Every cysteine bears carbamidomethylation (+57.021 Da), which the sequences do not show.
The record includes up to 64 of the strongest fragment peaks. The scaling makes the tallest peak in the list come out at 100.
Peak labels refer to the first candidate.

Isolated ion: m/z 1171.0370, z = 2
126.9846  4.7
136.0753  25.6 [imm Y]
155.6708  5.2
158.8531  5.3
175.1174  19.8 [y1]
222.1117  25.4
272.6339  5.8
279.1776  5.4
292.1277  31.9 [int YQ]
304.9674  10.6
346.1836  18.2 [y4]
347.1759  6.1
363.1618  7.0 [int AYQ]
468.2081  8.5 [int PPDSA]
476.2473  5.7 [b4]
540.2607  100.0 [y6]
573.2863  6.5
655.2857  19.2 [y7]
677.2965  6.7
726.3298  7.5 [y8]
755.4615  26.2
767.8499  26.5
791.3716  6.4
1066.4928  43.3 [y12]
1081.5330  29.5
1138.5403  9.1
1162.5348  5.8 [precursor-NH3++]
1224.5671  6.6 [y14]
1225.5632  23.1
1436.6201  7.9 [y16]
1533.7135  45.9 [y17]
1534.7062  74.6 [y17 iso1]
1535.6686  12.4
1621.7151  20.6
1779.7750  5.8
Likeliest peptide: IAYQSSASPPDSAPGSVAN(deam)GHGGGR
Probability correct: 0.90
Mods: deamidation on N19
Monoisotopic mass: 2340.0731 Da
Intensity explained: 64%
Bond coverage: 10 of 24
Neutral mass: 2340.059 Da

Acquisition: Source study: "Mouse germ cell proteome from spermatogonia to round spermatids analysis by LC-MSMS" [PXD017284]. Sample species: Mus musculus. Sample details: material: male germ cells; fraction: fraction 1. The protein sample was treated with trypsin for digestion. Fragmentation: HCD; instrument: Q Exactive HF.